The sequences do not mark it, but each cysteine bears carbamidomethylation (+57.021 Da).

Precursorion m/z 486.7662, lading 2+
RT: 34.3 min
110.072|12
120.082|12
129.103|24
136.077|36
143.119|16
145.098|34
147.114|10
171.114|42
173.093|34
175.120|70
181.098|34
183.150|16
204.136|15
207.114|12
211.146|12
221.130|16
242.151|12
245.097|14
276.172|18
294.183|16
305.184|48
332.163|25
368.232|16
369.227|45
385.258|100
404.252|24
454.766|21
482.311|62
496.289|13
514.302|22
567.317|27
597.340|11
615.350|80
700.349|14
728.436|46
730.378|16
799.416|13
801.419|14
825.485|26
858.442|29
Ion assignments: 175.12: y1+ | 385.26: y3+ | 514.30: y4+ | 615.35: y5+ | 728.44: y6+ | 825.49: y7+ | 245.10: b2+ | 368.23: y3-NH3+ | 496.29: y4-H2O+ | 597.34: y5-H2O+ | 181.10: b2-CH4SO+ | 294.18: b3-CH4SO+ | 454.77: p-CH4SO++
Call: M(ox)PLTEPLR, 0.99
Modified residues: oxidation on M1 | Formula: C42H73N11O13S | Calculated mass: 971.5110 Da | Bond coverage: 6 of 7 | Source protein: E3 ubiquitin-protein ligase MYCBP2 (MYCBP2, O75592)

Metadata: Derived from Homo sapiens. Proteins were digested with trypsin. Peptide fragmentation: HCD.